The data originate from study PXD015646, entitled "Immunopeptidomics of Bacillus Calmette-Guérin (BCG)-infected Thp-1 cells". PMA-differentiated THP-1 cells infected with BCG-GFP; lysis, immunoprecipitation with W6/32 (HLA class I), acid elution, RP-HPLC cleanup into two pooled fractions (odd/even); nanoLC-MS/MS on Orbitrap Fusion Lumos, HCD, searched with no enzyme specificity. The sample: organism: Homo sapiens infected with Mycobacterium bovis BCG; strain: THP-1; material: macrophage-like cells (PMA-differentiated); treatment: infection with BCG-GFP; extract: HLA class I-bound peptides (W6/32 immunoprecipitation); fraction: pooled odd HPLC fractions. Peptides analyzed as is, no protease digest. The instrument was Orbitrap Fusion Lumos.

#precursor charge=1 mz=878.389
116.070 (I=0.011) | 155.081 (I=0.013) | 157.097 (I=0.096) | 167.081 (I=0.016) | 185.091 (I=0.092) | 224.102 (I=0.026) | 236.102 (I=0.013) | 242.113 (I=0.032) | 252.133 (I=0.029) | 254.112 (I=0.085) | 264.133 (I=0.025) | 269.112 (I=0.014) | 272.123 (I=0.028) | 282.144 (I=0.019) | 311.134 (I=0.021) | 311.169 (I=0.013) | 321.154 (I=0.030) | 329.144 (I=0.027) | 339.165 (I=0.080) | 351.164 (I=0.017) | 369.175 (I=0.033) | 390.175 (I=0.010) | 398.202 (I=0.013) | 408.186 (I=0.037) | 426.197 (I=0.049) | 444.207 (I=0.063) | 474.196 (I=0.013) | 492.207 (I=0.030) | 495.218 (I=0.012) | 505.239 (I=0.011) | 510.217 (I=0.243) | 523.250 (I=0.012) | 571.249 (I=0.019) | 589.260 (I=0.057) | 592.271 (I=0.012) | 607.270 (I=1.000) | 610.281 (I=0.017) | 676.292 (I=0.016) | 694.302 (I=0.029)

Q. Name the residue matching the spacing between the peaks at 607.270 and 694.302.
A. Taking the difference yields 87.032, in agreement with serine (S), residue mass 87.032.

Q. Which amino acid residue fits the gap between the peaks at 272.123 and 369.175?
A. The gap is 97.052, which matches proline (P), residue mass 97.053.

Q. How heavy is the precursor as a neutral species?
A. Evaluating 1 × (m/z − 1.00728) gives 877.382 Da.

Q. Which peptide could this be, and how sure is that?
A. SPSPPGSSY, 99%

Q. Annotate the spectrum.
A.
- internal PG, 155.081
- a2, 157.097
- b2, 185.091
- internal PGS-H2O, 224.102
- internal PGS, 242.113
- internal PPG, 252.133
- internal PSP-H2O, 264.133
- y2, 269.112
- b3, 272.123
- internal PSP, 282.144
- internal PGSS, 329.144
- internal SPPG, 339.165
- b4-H2O, 351.164
- b4, 369.175
- internal PPGSS, 426.197
- y5-H2O, 492.207
- b6-H2O, 505.239
- y5, 510.217
- b6, 523.250
- y6-H2O, 589.260
- b7-H2O, 592.271
- y6, 607.270
- b7, 610.281
- y7-H2O, 676.292
- y7, 694.302